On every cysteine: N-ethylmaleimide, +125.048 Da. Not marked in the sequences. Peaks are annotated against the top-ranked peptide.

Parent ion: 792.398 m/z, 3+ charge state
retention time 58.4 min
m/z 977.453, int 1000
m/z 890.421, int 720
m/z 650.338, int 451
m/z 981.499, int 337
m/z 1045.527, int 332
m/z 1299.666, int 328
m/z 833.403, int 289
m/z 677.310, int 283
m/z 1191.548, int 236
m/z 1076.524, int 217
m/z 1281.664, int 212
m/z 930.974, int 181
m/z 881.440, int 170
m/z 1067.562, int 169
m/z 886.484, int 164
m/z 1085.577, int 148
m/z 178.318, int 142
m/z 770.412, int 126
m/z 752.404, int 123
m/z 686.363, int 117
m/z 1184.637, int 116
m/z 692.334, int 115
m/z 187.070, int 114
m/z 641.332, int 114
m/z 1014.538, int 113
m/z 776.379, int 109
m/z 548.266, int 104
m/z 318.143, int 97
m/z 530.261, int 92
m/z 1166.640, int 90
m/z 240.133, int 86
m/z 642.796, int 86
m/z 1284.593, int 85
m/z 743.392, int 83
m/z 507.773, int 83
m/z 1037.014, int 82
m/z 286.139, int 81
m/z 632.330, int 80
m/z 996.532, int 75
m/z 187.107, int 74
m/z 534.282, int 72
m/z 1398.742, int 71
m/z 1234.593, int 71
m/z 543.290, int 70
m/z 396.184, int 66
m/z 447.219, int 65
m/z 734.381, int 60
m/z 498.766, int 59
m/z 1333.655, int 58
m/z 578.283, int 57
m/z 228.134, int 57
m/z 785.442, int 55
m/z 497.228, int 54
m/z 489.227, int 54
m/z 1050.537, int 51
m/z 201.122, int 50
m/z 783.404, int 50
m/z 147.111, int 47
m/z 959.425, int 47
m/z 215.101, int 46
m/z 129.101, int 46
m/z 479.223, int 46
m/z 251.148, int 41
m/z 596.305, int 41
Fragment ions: 977.45 y_10; 890.42 y_9; 650.34 b_12^2; 981.50 y_19^2; 1045.53 y_20^2; 1299.67 b_12; 833.40 y_8; 677.31 y_6; 1191.55 y_12; 1076.52 y_11; 1281.66 b_12-H2O; 930.97 y_18^2; 881.44 y_17^2; 1067.56 b_10-H2O; 1085.58 b_10; 770.41 b_7; 752.40 b_7-H2O; 1184.64 b_11; 187.07 b_2; 641.33 b_12-H2O^2; 1014.54 b_9; 776.38 y_7; 548.27 y_5; 530.26 y_5-H2O; 1166.64 b_11-H2O; 743.39 b_14^2; 507.77 b_9^2; 1037.01 y_20-NH3^2; 286.14 b_3; 996.53 b_9-H2O; 187.11 internal VS; 534.28 b_10-H2O^2; 1398.74 b_13; 543.29 b_10^2; 396.18 b_4-H2O; 447.22 y_4; 734.38 b_14-H2O^2; 498.77 b_9-H2O^2; 228.13 internal VQ; 497.23 b_5-H2O; 489.23 y_10^2; 201.12 internal TV; 147.11 y_1; 215.10 internal VD; 129.10 y_1-H2O; 596.31 b_6-H2O
ID: EGVQTVRPFAVDVSGGVETNGEK
Confidence: 0.99
Modified residues: none | Molecular formula: C101H163N29O37 | Calculated monoisotopic mass: 2374.1765 Da | Share of listed intensity explained: 84% | Bonds covered: 18 of 22 | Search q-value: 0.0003 | Order taken from the database: E1-G2, P8-F9, N20-E22

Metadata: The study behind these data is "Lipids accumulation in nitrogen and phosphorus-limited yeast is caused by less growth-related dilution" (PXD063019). Species listed for the study: Yarrowia lipolytica and Rhodotorula toruloides. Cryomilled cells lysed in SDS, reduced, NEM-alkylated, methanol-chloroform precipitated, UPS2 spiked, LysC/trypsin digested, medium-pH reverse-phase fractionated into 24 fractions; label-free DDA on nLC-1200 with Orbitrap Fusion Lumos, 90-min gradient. Sample details: strain: IFO0880; material: cells; method: label-free data-dependent acquisition, Orbitrap Fusion Lumos. The sample was digested using trypsin. Precursors were fragmented using HCD.